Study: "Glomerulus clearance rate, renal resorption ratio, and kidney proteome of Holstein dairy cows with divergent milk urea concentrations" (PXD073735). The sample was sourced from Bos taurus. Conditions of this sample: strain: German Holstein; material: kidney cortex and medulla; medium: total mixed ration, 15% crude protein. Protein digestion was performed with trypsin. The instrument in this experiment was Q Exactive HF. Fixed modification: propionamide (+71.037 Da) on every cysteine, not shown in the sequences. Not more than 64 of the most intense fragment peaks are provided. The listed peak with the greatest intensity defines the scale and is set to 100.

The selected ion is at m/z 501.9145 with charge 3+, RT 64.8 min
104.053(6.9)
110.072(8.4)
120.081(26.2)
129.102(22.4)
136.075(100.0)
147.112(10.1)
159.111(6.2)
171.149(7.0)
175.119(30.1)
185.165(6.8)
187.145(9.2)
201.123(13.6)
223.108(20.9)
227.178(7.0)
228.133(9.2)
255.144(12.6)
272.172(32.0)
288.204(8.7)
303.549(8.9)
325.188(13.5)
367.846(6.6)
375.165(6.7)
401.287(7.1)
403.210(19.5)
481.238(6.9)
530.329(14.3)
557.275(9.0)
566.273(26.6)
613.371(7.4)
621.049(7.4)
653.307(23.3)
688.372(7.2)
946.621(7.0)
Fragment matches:
175.119 y1 +R
272.172 y2 +P
403.210 y3 +M
566.273 y4 +Y
653.307 y5 +S
375.165 b3 +YPN
688.372 b6 +LIS
255.144 y2-NH3
201.123 int(IS)
228.133 int(NL)
325.188 int(PNL)
104.053 M immonium
136.075 Y immonium
Top hit: YPNLISYSYMPR
Assignment confidence: secure, 99%
PTMs: none
Calculated monoisotopic mass: 1502.7228 Da
Mass error: -0.7 ppm
Bond coverage: 7 of 11
Source protein: Epoxide hydrolase 1 (EPHX1, A0A3Q1M9R4)
Species: Bos taurus
Neutral mass: 1502.722 Da
Order taken from the database: Y1-N3, L4-S6